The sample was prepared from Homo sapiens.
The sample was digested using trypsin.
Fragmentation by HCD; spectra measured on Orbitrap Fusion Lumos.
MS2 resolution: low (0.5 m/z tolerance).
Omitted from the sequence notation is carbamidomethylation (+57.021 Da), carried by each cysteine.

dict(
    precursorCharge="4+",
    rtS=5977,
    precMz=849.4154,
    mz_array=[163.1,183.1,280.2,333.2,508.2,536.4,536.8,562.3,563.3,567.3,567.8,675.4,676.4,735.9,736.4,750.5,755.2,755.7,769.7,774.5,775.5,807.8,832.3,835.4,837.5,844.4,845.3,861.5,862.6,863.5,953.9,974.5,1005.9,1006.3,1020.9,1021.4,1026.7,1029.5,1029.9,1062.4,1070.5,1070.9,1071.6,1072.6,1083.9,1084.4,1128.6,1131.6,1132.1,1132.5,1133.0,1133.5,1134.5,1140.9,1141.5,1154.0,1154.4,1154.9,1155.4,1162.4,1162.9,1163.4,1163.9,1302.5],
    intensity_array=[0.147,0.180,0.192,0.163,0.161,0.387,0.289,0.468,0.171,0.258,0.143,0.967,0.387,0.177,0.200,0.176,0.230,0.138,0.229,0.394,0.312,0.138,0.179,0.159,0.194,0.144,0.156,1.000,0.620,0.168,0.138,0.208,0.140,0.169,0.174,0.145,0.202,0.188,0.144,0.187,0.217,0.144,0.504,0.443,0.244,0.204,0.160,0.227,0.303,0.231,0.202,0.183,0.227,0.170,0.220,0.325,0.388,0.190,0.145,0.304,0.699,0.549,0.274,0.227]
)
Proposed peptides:
* [Carbamyl]-SEM[Oxidation]TPEELQKREEEEFNTGPLSVLTQSVK 30%
* anything else 70%
Ion assignments: 333.2 is y3 | 508.2 is b4 | 536.4 is y10^2 | 562.3 is y5 | 563.3 is y5 M+1 | 675.4 is y6 | 676.4 is y6 M+1 | 774.5 is y7 | 835.4 is a7 | 861.5 is y8 | 862.6 is y8 M+1 | 974.5 is y9 | 1026.7 is b16^2 | 1071.6 is y10 | 1083.9 is b17^2 or b28^3 | 1128.6 is y11 | 1134.5 is b18^2 | 1162.9 is b19^2